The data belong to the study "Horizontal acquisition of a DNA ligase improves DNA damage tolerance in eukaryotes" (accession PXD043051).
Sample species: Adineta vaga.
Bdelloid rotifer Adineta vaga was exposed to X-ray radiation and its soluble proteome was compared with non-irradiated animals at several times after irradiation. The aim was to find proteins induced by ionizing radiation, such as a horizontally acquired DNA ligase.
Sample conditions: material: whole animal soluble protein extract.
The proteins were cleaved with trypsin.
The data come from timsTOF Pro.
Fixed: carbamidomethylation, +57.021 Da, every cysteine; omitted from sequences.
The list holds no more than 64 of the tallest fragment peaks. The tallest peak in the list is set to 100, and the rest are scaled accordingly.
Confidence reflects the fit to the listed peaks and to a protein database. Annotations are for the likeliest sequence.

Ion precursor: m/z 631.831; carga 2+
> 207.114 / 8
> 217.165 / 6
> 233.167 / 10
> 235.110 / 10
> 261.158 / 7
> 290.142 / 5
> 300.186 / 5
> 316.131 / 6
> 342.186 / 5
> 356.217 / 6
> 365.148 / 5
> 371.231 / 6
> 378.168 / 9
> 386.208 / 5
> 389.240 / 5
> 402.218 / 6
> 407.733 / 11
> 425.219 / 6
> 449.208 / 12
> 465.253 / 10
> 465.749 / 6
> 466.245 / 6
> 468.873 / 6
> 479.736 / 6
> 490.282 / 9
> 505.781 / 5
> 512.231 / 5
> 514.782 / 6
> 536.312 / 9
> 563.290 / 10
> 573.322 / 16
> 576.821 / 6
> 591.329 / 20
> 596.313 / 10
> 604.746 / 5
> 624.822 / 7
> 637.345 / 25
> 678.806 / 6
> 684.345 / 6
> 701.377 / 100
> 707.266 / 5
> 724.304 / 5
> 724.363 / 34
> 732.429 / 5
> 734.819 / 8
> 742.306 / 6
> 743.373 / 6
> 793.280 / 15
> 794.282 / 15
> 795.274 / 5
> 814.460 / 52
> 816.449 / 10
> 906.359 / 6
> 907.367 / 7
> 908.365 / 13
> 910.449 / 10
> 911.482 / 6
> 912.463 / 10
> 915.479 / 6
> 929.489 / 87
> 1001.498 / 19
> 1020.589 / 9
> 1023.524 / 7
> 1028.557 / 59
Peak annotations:
y4+ 490.282
y5+ +T[Dehydrated] 573.322
y6+ +Q 701.377
y7+ +L 814.460
y7++ 407.733
y8+ +D 929.489
y8++ 465.253
y9+ +V 1028.557
y9++ 514.782
y10++ +Y 596.313
b2+ +AY 235.110
b4+ +VD 449.208
y3-NH3+ 402.218
y6-NH3+ 684.345
y6-H2O++ 342.186
y8-H2O+ 911.482
y8-NH3+ 912.463
y9-H2O++ 505.781
a2+ 207.114
YVD internal 378.168
Possible sequences: {"AYVDLQT[Dehydrated]ALMR": "fairly confident"}
Formula: C56H91N15O16S | Calculated mass: 1261.6489 Da | Matched intensity: 53% | Neutral mass: 1261.647 Da